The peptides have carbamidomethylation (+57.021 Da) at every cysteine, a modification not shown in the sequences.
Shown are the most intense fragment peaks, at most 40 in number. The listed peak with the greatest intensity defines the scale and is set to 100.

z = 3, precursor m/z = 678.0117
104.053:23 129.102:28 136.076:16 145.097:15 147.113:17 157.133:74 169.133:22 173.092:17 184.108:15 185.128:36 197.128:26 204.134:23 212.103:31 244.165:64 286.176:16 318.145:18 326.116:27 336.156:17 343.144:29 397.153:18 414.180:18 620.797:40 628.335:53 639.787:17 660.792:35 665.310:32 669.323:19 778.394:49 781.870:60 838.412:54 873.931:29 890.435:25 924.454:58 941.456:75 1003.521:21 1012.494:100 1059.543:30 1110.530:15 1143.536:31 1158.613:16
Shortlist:
#1 ALTALSDEEVIYKEEHGK (90%)
Theoretical neutral mass: 2031.0161 Da
Bond coverage: 8 of 17
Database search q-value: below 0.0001
Observed mass: 2031.013 Da
Stretches of unproven order: A1-L2, S6-V10, Y12-H16
Fragment assignments:
157.133 a2
781.870 y13^2
924.454 y16^2
838.412 y14^2
185.128 b2
873.931 y15^2
129.102 y1-H2O
890.435 y7
204.134 y2
1003.521 y8
147.113 y1
136.076 imm. Y
286.176 b3
Probably co-isolated: NPMAYLNTTSDK [z=2] - b2 212.103, b3 343.144, b4 414.180, y6 665.310, y7 778.394, y8 941.456, y9 1012.494, y10 1143.536

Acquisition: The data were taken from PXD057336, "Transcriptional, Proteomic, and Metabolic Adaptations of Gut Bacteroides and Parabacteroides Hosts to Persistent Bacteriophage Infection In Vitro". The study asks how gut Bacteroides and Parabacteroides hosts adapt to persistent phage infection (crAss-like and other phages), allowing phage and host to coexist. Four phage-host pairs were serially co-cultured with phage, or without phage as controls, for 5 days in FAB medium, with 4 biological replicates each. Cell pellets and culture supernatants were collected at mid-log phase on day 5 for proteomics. Enzymatic digestion was performed using trypsin. Instrument used: Orbitrap Exploris 480. Fragmentation used: HCD.